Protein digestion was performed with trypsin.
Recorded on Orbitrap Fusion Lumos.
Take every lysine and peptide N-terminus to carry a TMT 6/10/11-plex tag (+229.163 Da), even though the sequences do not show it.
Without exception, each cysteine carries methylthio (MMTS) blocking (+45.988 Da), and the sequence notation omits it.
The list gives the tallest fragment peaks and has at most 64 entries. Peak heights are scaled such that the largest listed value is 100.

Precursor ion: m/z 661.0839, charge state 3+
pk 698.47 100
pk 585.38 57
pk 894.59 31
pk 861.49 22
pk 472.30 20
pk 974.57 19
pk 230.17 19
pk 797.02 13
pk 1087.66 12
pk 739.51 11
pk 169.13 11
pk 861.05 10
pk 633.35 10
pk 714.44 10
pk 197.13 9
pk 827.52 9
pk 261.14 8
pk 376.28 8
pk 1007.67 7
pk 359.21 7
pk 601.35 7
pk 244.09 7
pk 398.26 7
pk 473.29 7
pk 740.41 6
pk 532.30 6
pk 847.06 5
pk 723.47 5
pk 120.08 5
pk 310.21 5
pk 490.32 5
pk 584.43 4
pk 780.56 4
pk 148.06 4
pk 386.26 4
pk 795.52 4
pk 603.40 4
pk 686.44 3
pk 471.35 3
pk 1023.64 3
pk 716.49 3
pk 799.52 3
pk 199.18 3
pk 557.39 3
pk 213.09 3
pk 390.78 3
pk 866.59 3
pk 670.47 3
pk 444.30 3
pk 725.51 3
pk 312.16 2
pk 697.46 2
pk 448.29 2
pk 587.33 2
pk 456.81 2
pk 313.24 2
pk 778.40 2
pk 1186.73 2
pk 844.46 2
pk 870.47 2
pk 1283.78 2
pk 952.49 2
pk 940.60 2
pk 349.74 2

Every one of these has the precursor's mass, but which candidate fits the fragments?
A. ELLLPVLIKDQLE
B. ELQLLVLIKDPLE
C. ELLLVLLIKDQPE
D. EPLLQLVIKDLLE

The answer is A, ELLLPVLIKDQLE.

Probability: 99%
Interpreted peaks:
698.47 b4
585.38 b3
894.59 b6
861.49 y5
472.30 b2
974.57 y6
230.17 intact tag
797.02 b10 2+
1087.66 y7
739.51 b9 2+
169.13 int PV-CO
861.05 b11 2+
714.44 int IKDQ
197.13 int PV
261.14 y2
1007.67 b7
359.21 b1
601.35 int KDQ
244.09 int DQ
473.29 int KD
310.21 int LPV
584.43 int LIK
780.56 int PVLIK
148.06 y1
795.52 b5
471.35 int IK
557.39 a3
866.59 a6
670.47 a4
444.30 a2
1186.73 y8
844.46 y5-NH3
1283.78 y9